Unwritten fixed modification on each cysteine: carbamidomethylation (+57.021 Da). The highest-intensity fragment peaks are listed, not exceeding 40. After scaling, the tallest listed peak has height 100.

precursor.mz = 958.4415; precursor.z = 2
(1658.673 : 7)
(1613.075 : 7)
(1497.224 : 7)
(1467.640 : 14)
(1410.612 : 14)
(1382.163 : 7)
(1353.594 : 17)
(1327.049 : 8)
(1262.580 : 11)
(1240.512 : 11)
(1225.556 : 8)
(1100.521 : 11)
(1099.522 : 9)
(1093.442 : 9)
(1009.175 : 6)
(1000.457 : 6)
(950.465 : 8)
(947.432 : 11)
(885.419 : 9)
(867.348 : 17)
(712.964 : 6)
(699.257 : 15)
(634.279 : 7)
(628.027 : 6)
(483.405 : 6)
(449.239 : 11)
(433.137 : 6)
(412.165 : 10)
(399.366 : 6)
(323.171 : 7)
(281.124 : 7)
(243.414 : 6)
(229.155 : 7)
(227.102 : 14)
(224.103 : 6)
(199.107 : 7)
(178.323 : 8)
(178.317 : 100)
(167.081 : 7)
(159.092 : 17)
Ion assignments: 449.239 [y4]; 699.257 [b6]; 867.348 [b8 +PA]; 1093.442 [b10 +PE]; 1240.512 [b11 +F]; 1353.594 [b12 +L]; 1410.612 [b13 +G]; 1467.640 [b14 +G]
Proposed sequence: PPCPSCPAPEFLGGPSVF
Confidence in the match: 90%
Elemental formula: C87H126N20O25S2
Calculated monoisotopic mass: 1914.8644 Da
Explained intensity: 23%
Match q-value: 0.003
Peptide ends: one end was not made by the enzyme
Stretches of unproven order: P1-C6, P7-A8, P9-E10, P15-F18

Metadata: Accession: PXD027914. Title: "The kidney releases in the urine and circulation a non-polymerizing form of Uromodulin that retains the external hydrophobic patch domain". Species of origin: Homo sapiens. Sample conditions: method: Orbitrap Fusion Lumos, chymotrypsin digest, EThcD. Cleavage enzyme: chymotrypsin. Fragmented by HCD.